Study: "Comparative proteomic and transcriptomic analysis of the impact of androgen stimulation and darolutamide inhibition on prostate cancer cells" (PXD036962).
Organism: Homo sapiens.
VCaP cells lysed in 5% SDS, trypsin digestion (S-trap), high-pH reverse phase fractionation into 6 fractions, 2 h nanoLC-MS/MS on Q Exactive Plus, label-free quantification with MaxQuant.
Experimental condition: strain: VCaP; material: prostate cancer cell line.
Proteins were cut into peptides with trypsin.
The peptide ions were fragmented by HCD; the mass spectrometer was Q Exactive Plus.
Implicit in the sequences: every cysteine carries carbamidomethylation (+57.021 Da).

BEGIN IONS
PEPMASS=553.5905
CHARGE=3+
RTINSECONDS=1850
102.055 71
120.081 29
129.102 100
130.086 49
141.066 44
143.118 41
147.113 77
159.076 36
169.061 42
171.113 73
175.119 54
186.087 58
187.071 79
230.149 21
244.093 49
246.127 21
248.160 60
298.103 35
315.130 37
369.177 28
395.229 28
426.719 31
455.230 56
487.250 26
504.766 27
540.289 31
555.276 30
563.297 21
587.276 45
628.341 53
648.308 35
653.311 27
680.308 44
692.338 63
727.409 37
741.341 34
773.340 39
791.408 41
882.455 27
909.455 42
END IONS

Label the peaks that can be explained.
y1 147.113 | y2 248.160 | y3 395.229 | y5 653.311 | y7 882.455 | y10++ 587.276 | y12++ 680.308 | y14++ 773.340 | b2 171.113 | y1-H2O 129.102 | y1-NH3 130.086 | y2-H2O 230.149 | y10-CH4SO++ 555.276 | y12-CH4SO++ 648.308 | y14-CH4SO++ 741.341 | a2 143.118 | internal-GEG 244.093 | imm(E) 102.055 | imm(F) 120.081

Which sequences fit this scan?
LGEGEGSM[+15.9949]TKEEFTK
Confidence in the match: firm, 99%

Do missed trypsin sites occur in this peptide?
1 missed: after K10.

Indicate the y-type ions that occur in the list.
y1, y2, y3, y5, y7, y10, y12 and y14.